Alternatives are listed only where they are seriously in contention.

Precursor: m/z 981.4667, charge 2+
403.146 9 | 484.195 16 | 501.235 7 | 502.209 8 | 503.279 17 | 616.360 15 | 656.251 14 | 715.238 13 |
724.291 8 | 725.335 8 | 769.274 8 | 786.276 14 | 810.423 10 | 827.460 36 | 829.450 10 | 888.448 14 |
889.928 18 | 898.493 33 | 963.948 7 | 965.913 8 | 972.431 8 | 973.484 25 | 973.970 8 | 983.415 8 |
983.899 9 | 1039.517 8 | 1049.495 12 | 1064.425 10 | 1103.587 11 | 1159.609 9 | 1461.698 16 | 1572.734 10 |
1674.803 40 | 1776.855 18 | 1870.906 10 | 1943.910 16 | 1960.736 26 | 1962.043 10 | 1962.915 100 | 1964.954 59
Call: DATN(+0.98)VGDEGGFAPNILENK - very likely
Precursor mass error: +8.9 ppm
Backbone bonds with an ion: 9 of 18
Organism: Mus musculus
Measured neutral mass: 1960.919 Da
Residues the ladder does not order: D1-T3, G6-E8, G9-F11, P13-N14, E17-K19
Labelled peaks:
b4 403.146
b5-H2O 484.195
b5 502.209
y4 503.279
y5 616.360
b7-H2O 656.251
b8-NH3 786.276
y7-NH3 810.423
y7 827.460
y8 898.493
b11 1064.425
y11 1159.609
b16 1572.734
y16 1674.803

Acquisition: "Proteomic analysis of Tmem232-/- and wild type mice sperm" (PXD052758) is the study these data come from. Derived from Mus musculus. Enzyme: trypsin. MS used: timsTOF Pro. The peak lists were processed by MaxQuant, which moves fragments of known charge to their 1+ m/z.